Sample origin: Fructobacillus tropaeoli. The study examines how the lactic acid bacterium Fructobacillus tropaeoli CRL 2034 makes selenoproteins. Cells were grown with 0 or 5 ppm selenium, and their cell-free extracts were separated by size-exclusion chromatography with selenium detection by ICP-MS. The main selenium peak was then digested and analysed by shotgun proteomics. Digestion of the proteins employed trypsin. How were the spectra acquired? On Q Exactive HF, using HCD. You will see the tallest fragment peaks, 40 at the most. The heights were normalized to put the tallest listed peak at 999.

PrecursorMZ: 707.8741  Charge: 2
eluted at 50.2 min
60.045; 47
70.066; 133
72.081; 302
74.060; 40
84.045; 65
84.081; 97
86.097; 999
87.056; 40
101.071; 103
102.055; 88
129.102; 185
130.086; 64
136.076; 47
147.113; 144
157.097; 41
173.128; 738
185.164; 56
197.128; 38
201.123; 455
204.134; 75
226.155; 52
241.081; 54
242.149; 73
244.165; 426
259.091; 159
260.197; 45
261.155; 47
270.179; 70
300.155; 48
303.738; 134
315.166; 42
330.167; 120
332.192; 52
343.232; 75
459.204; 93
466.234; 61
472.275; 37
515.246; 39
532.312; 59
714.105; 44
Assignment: SLEEVNGTIEVPK [near certain]
Precursor mass error: -1.0 ppm | Matched intensity: 81% | Bonds covered: 7 of 12 | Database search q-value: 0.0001 | Protein match: Divalent metal cation transporter MntH (mntH, A0A3F3GZK3) | Stretches of unproven order: S1-L2, V5-I9
Matched peaks: [(60.045, "a1"), (70.066, "immonium P"), (72.081, "immonium V"), (74.060, "immonium T"), (84.045, "immonium E-H2O"), (84.081, "immonium K-NH3"), (86.097, "immonium L/I"), (87.056, "immonium N"), (102.055, "immonium E"), (129.102, "y1-H2O"), (130.086, "y1-NH3"), (147.113, "y1"), (173.128, "a2"), (197.128, "internal VP"), (201.123, "b2"), (226.155, "y2-H2O"), (241.081, "internal EE-H2O"), (244.165, "y2"), (259.091, "internal EE"), (330.167, "b3"), (343.232, "y3"), (459.204, "b4"), (472.275, "y4")]